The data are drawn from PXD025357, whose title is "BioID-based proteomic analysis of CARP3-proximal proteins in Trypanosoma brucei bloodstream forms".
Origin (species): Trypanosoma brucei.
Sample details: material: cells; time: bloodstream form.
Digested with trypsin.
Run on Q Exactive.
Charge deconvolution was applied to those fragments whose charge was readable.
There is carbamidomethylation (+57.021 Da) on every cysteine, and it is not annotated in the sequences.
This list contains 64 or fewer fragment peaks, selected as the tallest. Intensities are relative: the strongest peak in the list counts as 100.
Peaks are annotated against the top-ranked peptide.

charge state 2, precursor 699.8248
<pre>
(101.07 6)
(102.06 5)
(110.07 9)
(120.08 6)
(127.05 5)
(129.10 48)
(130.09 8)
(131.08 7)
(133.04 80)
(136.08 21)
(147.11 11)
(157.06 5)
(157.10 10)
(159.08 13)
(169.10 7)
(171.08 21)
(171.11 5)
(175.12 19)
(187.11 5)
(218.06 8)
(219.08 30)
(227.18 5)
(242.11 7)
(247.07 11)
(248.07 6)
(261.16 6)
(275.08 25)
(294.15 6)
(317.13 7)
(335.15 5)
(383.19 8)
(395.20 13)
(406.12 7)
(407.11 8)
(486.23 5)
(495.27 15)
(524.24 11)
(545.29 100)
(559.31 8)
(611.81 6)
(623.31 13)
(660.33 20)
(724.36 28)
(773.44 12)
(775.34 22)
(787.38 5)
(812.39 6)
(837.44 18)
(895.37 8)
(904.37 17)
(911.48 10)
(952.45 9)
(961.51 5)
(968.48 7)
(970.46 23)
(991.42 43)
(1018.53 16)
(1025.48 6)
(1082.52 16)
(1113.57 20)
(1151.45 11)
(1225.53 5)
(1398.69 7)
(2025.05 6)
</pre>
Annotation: 147.11: y1+ +K, 294.15: y2+ +M[Oxidation], 395.20: y3+ +T, 524.24: y4+ +E, 623.31: y5+ +V, 724.36: y6+ +T, 837.44: y7+ +L, 968.48: y8+ +M, 1082.52: y10+ +GG, 157.10: b2+ +GV, 317.13: b3+ +C, 130.09: y1-NH3+, 559.31: y5-CH4SO+, 773.44: y7-CH4SO+, 961.51: y9-CH4SO+, 1018.53: y10-CH4SO+, 1225.53: y11-NH3+, 129.10: a2+, 275.08: int CGG, 406.12: int CGGM, 102.06: immonium E, 133.04: immonium C(cam)
ID: GVCGGMLTVETM[Oxidation]K
Confidence: 0.99
Chemical formula: C56H99N15O20S3; Calculated mass: 1397.6353 Da; Mass error: -0.2 ppm; Source protein: Peptidase M20/M25/M40, putative (Tb06.28F21.350, Q581E8); Residues: 210-222; Organism: Trypanosoma brucei; Measured neutral mass: 1397.635 Da; Order not shown by the fragments: G1-V2